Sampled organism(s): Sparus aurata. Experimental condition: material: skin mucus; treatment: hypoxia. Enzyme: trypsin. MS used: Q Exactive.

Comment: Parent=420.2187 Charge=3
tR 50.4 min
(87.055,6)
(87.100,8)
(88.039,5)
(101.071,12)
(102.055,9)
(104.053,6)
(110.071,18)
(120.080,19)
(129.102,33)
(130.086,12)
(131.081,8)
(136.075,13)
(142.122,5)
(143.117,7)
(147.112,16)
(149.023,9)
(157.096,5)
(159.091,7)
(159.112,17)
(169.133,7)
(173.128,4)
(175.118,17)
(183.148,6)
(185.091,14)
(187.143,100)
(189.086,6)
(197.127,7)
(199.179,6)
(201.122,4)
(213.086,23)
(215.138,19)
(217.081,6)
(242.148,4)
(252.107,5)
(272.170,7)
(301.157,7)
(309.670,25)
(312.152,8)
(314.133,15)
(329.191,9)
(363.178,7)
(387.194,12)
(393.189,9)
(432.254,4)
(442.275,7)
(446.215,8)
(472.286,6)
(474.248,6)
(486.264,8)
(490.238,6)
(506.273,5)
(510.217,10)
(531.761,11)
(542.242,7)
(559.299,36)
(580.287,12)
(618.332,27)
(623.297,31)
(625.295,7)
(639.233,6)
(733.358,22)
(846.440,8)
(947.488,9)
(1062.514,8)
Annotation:
147.112	y1 +K
301.157	y4++ +YQY
559.299	b5
129.102	y1-H2O
130.086	y1-NH3
199.179	a2
87.055	N immonium
101.071	Q immonium
104.053	M immonium
136.075	Y immonium
Ranking:
1. LLANM[Oxidation]VYQYK (toss-up)
Observed mass: 1257.634 Da